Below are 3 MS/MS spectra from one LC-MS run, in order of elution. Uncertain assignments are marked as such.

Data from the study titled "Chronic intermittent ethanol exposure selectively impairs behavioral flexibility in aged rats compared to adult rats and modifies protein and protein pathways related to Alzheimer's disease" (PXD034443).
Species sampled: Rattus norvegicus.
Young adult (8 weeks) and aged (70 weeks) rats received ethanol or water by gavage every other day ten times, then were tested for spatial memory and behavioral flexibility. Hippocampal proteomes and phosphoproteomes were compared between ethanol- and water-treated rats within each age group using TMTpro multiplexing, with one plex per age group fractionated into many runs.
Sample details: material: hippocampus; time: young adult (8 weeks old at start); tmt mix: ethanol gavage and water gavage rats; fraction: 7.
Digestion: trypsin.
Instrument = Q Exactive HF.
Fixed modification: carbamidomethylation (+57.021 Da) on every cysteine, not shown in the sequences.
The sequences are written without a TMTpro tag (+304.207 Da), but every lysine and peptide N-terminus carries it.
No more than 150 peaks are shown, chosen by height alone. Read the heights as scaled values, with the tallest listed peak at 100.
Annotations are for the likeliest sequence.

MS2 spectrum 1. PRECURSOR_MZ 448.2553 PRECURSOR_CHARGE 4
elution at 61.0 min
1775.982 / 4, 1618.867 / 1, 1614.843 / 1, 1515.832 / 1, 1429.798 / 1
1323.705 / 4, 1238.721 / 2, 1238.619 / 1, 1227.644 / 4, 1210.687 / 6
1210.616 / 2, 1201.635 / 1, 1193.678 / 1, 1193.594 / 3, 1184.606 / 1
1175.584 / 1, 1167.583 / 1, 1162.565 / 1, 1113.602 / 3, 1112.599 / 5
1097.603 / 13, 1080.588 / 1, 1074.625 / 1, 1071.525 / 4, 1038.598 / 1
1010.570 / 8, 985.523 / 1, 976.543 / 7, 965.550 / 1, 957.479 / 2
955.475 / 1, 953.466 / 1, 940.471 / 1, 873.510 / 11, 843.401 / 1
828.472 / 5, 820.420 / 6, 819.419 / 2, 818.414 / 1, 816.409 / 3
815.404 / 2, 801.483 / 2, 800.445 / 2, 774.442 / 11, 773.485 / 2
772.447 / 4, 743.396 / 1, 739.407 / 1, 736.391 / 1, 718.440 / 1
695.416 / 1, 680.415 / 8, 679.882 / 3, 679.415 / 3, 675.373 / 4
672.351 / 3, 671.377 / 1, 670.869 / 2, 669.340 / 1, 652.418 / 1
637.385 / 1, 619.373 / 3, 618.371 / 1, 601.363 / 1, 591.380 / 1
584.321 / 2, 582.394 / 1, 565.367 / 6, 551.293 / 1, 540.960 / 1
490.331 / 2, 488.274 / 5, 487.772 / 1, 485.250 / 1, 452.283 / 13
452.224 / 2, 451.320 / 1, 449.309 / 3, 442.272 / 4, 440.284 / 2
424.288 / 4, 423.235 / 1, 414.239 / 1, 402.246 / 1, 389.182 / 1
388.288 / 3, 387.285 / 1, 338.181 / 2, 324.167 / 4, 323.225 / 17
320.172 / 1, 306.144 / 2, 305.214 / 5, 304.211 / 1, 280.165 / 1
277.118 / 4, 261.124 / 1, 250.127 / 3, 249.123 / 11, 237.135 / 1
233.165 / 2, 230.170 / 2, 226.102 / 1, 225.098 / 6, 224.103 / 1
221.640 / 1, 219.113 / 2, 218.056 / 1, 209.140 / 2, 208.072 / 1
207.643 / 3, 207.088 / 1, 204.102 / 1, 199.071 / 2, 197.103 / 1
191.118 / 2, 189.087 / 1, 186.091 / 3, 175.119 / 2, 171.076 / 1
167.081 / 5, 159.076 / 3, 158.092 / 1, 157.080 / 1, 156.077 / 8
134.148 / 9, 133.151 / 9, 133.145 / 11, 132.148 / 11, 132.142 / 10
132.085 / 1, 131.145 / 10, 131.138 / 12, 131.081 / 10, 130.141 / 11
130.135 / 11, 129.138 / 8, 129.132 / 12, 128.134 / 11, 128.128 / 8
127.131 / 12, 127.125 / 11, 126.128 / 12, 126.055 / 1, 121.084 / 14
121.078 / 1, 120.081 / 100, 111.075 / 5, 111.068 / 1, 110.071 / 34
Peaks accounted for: -
Interpretation: none found

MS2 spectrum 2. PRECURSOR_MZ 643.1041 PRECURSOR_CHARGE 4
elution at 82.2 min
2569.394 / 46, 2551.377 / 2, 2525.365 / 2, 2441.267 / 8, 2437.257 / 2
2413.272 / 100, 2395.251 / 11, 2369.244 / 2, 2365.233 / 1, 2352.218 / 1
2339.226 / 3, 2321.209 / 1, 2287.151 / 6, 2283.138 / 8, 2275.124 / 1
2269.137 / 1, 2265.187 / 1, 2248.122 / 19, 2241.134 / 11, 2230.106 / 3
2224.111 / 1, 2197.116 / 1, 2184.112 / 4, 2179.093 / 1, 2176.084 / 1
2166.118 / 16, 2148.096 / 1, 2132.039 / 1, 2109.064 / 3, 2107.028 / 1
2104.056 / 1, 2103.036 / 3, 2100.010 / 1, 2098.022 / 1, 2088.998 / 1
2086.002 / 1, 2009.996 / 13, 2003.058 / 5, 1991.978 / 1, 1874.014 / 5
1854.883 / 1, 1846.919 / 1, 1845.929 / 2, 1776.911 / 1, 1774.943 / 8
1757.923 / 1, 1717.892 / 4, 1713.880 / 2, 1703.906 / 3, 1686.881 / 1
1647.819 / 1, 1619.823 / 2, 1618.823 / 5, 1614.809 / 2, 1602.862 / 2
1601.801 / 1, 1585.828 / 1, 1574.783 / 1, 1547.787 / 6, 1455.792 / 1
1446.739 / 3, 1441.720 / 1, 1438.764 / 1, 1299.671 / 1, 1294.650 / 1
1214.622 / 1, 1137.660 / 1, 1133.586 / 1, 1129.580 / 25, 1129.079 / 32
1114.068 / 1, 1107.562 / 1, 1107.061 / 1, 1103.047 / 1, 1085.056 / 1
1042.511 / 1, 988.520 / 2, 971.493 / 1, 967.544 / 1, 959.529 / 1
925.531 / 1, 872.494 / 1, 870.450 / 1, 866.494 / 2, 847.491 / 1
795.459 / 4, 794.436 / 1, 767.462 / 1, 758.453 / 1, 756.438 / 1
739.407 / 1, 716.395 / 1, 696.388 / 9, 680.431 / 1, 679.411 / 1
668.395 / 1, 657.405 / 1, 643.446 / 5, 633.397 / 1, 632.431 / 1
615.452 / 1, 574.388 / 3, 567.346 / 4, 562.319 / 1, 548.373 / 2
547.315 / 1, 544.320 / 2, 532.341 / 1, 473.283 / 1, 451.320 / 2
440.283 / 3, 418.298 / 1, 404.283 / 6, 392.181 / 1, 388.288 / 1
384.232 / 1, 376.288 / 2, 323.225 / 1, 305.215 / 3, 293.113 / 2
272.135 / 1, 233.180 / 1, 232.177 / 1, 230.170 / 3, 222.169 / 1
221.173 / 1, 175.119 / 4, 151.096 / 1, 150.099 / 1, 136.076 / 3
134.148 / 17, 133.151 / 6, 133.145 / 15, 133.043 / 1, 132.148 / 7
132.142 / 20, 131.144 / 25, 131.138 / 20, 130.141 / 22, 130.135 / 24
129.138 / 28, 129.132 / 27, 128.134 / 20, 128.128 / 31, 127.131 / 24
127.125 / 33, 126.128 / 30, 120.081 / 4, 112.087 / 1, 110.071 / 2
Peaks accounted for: -
Interpretation: none found

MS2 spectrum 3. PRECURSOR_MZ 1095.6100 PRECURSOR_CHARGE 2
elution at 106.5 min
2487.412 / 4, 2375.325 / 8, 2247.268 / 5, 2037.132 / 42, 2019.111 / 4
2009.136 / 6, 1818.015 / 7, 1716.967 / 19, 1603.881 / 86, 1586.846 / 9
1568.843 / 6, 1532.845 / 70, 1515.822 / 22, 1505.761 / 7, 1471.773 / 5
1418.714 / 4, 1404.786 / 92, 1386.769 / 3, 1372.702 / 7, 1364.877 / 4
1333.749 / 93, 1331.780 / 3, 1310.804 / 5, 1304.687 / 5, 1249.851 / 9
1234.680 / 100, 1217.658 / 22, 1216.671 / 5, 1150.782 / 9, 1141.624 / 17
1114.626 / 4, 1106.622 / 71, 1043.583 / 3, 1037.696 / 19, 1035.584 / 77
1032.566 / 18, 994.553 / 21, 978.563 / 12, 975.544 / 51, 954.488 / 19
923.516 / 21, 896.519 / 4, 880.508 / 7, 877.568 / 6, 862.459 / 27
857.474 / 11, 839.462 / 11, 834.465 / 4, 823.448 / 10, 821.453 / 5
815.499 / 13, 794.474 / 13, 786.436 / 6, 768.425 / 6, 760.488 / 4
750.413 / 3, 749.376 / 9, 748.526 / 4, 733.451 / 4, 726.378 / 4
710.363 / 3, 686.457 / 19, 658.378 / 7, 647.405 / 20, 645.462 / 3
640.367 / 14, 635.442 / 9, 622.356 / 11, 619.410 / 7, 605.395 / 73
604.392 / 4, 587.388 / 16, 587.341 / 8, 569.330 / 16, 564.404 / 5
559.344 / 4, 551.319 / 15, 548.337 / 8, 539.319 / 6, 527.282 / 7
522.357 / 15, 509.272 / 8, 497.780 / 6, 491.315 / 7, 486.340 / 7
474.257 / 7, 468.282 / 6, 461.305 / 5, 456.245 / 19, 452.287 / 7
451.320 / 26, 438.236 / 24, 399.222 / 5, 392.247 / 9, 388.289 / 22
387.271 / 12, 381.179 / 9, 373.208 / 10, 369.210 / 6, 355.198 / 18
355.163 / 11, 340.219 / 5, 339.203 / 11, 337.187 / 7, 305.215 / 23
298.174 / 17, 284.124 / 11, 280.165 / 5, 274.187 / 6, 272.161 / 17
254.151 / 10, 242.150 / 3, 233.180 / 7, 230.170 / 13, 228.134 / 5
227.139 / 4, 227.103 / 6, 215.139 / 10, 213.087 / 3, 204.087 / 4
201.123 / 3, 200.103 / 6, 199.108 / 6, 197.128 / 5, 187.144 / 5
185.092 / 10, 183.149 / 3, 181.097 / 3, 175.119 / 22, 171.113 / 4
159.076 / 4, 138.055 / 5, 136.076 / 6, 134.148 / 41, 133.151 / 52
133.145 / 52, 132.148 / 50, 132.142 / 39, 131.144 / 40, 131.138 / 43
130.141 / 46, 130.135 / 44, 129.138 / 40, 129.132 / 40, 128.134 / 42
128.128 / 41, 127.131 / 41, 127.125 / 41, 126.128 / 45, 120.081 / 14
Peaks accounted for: -
Interpretation: unidentified